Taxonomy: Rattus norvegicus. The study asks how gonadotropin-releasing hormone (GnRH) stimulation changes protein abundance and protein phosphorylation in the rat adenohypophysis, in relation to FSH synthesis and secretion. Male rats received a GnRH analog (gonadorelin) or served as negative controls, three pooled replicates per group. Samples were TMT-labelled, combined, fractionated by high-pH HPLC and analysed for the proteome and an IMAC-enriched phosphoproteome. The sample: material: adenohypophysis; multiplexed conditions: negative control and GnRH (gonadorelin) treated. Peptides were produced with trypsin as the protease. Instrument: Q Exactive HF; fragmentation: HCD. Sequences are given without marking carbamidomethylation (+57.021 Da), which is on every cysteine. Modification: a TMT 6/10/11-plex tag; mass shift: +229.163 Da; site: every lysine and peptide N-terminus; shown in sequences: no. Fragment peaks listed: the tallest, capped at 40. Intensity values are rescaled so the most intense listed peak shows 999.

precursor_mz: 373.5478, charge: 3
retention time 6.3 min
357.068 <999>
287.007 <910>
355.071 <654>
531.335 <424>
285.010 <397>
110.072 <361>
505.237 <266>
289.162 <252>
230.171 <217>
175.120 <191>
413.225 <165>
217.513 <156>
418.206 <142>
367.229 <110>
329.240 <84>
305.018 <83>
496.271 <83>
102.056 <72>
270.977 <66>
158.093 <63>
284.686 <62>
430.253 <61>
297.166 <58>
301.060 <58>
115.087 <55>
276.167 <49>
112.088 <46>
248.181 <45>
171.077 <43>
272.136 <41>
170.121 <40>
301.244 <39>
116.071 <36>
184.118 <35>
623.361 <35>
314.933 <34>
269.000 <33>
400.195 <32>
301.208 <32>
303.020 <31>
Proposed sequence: HEPIHTR
Match confidence: 0.99
Chemical formula: C46[13C]4H80N15[15N]O13
Mass error: +1.8 ppm
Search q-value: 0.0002
Organism: Rattus norvegicus
Observed mass: 1117.622 Da
What each peak is: imm. E at 102.06, imm. H at 110.07, imm. R-NH3 at 112.09, y1-NH3 at 158.09, y1 at 175.12, b1 2+ at 184.12, whole tag at 230.17, y2 at 276.17, b3 2+ at 297.17, b1 at 367.23, y3 at 413.23, b2 at 496.27, y5 at 623.36